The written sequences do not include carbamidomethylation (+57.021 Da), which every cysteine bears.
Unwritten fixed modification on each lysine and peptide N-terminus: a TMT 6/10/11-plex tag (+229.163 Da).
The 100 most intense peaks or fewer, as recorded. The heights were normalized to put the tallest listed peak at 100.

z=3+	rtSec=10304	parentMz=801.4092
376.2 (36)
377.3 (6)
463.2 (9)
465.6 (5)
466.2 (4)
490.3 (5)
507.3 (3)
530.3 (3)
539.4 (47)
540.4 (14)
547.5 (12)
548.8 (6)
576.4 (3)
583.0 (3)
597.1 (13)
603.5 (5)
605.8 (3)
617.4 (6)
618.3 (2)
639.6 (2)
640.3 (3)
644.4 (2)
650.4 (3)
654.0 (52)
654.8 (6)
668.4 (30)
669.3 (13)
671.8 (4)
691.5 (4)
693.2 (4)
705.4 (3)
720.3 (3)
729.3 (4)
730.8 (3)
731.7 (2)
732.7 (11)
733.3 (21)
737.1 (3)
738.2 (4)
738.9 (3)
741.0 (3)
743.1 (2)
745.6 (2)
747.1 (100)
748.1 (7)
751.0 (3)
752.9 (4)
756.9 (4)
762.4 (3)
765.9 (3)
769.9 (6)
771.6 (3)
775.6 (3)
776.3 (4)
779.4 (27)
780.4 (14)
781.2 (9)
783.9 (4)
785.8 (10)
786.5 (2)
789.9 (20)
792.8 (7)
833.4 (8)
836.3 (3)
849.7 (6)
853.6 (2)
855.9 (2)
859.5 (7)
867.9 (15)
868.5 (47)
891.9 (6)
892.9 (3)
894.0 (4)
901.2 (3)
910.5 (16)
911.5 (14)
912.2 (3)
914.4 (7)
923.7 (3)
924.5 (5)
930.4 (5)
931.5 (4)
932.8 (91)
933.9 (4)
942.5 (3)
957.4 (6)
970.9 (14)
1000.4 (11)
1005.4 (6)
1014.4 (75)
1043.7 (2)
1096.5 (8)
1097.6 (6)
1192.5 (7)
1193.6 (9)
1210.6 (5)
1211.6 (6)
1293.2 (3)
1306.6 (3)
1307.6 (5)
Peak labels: 376.2 -> y1 +K, 539.4 -> y2 +Y, 668.4 -> y3 +E, 910.5 -> y5 +LE, 1096.5 -> y6 +W, 1210.6 -> y7 +N, 530.3 -> b2 +HY, 617.4 -> b3 +S, 930.4 -> b6 +PTD, 547.5 -> b7^2 +Y, 1192.5 -> b8 +V, 1306.6 -> b9 +N, 654.0 -> b9^2, 747.1 -> b10^2 +W, 867.9 -> b12^2 +LE, 932.8 -> b13^2 +E, 1014.4 -> b14^2 +Y, 779.4 -> y4-H2O, 1193.6 -> y7-NH3, 597.1 -> b8^2 or y7-H2O^2, 785.8 -> y10-H2O^2 or y10-NH3^2, 377.3 -> y1 M+1, 540.4 -> y2 M+1, 618.3 -> b3 M+1, 669.3 -> y3 M+1, 780.4 -> y4-H2O M+1, 1097.6 -> y6 M+1
Peptide call: HYSPTDYVNWLEEYK 0.99
Monoisotopic mass: 2401.1996 Da | Share of listed intensity explained: 61% | Backbone bonds with an ion: 10 of 14 | Source protein: F-box only protein 21 (FBXO21, O94952) | Observed mass: 2401.206 Da | Residues the ladder does not order: H1-Y2, P4-D6, L11-E12

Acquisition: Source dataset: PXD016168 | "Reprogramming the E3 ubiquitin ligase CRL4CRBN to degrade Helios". Species of origin: Homo sapiens. Experimental condition: run type: fraction series; strain: Jurkat; material: cells; health: T-cell acute lymphoblastic leukemia cell line; time: 4 hours; tmt channels: vehicle (DMSO) x3, ALV1 1 µM, ALV2 1 µM; fraction: 3. Digestion enzyme: trypsin. Mass spectrometer: Orbitrap Fusion Lumos. Fragmentation method: CID. Low-resolution MS/MS; allow 0.5 m/z on fragment masses.